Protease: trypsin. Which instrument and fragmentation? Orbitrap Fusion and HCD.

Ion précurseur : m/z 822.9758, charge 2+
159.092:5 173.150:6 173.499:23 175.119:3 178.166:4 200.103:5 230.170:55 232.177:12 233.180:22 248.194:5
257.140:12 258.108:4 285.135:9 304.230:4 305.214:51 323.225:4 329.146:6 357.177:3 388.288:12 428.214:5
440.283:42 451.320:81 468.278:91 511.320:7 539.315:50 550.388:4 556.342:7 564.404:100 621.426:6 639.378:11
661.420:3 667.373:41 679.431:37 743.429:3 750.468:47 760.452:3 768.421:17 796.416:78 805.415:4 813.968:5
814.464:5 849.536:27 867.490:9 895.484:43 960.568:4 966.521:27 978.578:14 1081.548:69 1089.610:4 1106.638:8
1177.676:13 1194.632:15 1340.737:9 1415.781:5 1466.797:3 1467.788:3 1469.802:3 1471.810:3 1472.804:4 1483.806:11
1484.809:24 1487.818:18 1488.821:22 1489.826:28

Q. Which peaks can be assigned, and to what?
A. 451.320 is y1 +K(tmtpro); 564.404 is y2 +L; 679.431 is y3 +D; 750.468 is y4 +A; 849.536 is y5 +V; 978.578 is y6 +E; 1106.638 is y7 +Q; 1177.676 is y8 +A; 468.278 is b1 +(tmtpro)-Y; 539.315 is b2 +A; 667.373 is b3 +Q; 796.416 is b4 +E; 895.484 is b5 +V; 966.521 is b6 +A; 1081.548 is b7 +D; 1194.632 is b8 +L; 661.420 is y3-18; 960.568 is y6-18; 1089.610 is y7-17; 440.283 is a1; 511.320 is a2; 639.378 is a3; 768.421 is a4; 867.490 is a5; 813.968 is prec-18(2+); 814.464 is prec-17(2+); 200.103 is int. AQ; 258.108 is int. QE; 329.146 is int. AQE; 357.177 is int. QEV; 428.214 is int. AQEV; 305.214 is intact tag

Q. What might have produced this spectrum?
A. (tmtpro)-YAQEVADLK(tmtpro)
Certainty: firm

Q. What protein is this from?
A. CAP-Gly domain-containing linker protein 2 (Clip2, O55156), residues 589 to 597.

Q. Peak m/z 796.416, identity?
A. The peak at m/z 796.416 is the ion b4, which here means the first 4 residues (YAQE), charge 1+.

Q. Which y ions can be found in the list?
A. y1, y2, y3, y4, y5, y6, y7 and y8.

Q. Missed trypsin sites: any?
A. None were missed.